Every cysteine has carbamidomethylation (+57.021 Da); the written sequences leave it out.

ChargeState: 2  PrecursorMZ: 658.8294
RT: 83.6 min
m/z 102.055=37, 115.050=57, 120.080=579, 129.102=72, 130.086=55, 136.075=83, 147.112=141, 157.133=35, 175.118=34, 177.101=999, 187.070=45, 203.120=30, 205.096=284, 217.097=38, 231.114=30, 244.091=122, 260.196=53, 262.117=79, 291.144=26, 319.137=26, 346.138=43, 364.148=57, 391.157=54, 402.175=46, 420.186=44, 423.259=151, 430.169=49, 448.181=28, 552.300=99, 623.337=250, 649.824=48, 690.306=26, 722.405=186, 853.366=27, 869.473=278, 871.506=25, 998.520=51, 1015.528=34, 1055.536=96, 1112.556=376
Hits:
#1 GFGGEFVAEYIK, probability 0.99
Calculated monoisotopic mass: 1315.6449 Da
Bond coverage: 10 of 11
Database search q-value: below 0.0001
Source protein: Alpha-amylase (AXG93_3911s1400, A0A176W325)
Position in protein: 288-299
Protein's organism: Marchantia polymorpha
Measured neutral mass: 1315.644 Da
Fragment assignments:
102.055,imm. E
115.050,internal GG
120.080,imm. F
129.102,y1-H2O
130.086,y1-NH3
136.075,imm. Y
147.112,y1
177.101,a2
187.070,internal GE
205.096,b2
244.091,internal GGE
260.196,y2
262.117,b3
291.144,a4
319.137,b4
346.138,internal AEY-H2O
364.148,internal AEY
391.157,internal FGGE
420.186,a5
423.259,y3
430.169,b5-H2O
448.181,b5
552.300,y4
623.337,y5
649.824,p-H2O 2+
722.405,y6
869.473,y7
998.520,y8
1055.536,y9
1112.556,y10

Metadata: Source organism: Marchantia polymorpha. Sample details: run type: fraction series; material: thallus with rhizoids; pooled conditions: Tak-1, Tak-2, Mpfer-1, Mpmri-1; extract: strong cation exchange fractionation; fraction: SCX fraction 8. The digesting enzyme was trypsin. Which instrument and fragmentation? Q Exactive Plus and HCD.